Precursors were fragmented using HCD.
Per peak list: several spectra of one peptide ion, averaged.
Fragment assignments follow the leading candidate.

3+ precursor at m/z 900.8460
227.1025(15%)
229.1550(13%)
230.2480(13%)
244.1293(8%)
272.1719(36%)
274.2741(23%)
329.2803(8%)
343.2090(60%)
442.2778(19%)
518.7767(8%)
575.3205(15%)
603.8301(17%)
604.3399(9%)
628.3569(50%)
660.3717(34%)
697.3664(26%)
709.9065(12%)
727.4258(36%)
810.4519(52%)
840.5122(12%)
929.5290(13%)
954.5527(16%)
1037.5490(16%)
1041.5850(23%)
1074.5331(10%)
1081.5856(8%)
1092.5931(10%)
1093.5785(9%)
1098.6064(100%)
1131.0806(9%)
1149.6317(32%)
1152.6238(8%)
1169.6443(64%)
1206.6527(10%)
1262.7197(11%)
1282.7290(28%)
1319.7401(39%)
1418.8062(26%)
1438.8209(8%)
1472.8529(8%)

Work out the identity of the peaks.
y(2) at 272.1719; y(3) at 343.2090; y(4) at 442.2778; y(5) at 628.3569; y(6) at 727.4258; y(7) at 840.5122; y(8) at 954.5527; y(9) at 1041.5850; y(10) at 1098.6064; y(11) at 1169.6443; y(12) at 1282.7290; y(14) at 1438.8209; b(6) at 697.3664; b(7) at 810.4519; b(9)²⁺ at 518.7767; b(10) at 1149.6317; b(10)²⁺ at 575.3205; b(11) at 1262.7197; b(12) at 1319.7401; b(12)²⁺ at 660.3717; b(13) at 1418.8062; b(13)²⁺ at 709.9065; y(10)-NH3 at 1081.5856; y(11)-NH3 at 1152.6238; PE internal at 227.1025

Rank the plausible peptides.
ILDFHALPEILGVIAGSNIVWVAPR 99%

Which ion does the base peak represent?
m/z 1098.6064 = y(10); the last 10 residues (GSNIVWVAPR), charge 1+.

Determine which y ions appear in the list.
y2, y3, y4, y5, y6, y7, y8, y9, y10, y11, y12 and y14.

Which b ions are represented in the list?
b6, b7, b9, b10, b11, b12 and b13.

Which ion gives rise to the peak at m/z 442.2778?
m/z: 442.2778 | Ion: y(4) | Description: the last 4 residues (VAPR), charge 1+